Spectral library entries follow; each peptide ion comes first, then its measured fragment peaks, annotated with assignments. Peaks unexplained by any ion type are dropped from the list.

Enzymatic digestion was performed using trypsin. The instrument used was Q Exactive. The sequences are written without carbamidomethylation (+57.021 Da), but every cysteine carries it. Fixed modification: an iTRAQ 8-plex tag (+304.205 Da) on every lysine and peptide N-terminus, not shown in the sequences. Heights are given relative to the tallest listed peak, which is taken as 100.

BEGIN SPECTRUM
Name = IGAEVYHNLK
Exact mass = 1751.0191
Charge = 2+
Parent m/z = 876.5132
m/z | Abundance | label
110.072 | 52 | immonium H
305.210 | 65 | tag ion
390.299 | 26 | a1
418.294 | 100 | b1
451.315 | 59 | y1
475.317 | 29 | b2
518.358 | 10 | a3
537.795 | 11 | b7^2
546.355 | 32 | b3
564.405 | 18 | y2
594.818 | 33 | b8^2
675.396 | 65 | b4
678.443 | 39 | y3
774.461 | 46 | b5
815.495 | 32 | y4
937.527 | 49 | b6
978.560 | 30 | y5
1189.630 | 13 | y7-NH3
1334.716 | 41 | y9
END SPECTRUM
Probability correct: 99%

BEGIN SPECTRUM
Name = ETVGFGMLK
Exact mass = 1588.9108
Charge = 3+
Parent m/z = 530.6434
m/z | Abundance | label
104.053 | 31 | immonium M
305.209 | 24 | tag ion
434.252 | 27 | b1
451.315 | 100 | y1
517.289 | 17 | b2-H2O
535.300 | 25 | b2
564.401 | 31 | y2
691.390 | 39 | b4
752.458 | 9 | y4
838.451 | 8 | b5
895.482 | 27 | b6
END SPECTRUM
Probability correct: 99%

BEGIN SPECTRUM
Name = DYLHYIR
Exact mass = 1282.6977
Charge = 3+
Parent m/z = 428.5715
m/z | Abundance | label
110.071 | 100 | immonium H
112.087 | 2 | immonium R-NH3
136.075 | 58 | immonium Y
158.092 | 4 | y1-NH3
175.118 | 32 | y1
251.149 | 3 | internal LH
273.133 | 8 | internal HY-CO
288.202 | 11 | y2
294.666 | 19 | y4^2
301.129 | 14 | internal HY
305.210 | 3 | tag ion
414.214 | 3 | internal YLH
420.234 | 89 | b1
451.264 | 35 | y3
555.302 | 17 | b6^2
571.299 | 6 | y4-NH3
583.297 | 23 | b2
588.324 | 36 | y4
668.383 | 3 | a3
696.383 | 12 | b3
END SPECTRUM
Probability correct: 99%

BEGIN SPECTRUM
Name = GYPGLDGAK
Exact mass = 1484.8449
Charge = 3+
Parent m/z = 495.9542
m/z | Abundance | label
305.209 | 13 | tag ion
362.231 | 100 | b1
451.314 | 96 | y1
522.354 | 19 | y2
579.372 | 37 | y3
651.371 | 9 | a4
679.368 | 98 | b4
694.401 | 34 | y4
964.495 | 9 | b7
END SPECTRUM
Probability correct: 99%

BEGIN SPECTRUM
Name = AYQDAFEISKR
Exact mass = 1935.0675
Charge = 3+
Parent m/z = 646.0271
m/z | Abundance | label
101.071 | 39 | immonium Q
136.076 | 96 | immonium Y
175.118 | 60 | y1
376.246 | 100 | b1
404.272 | 37 | y4^2
539.309 | 23 | b2
577.842 | 41 | y7^2
782.396 | 47 | b4
853.427 | 32 | b5
1129.554 | 13 | b7
END SPECTRUM
Probability correct: 99%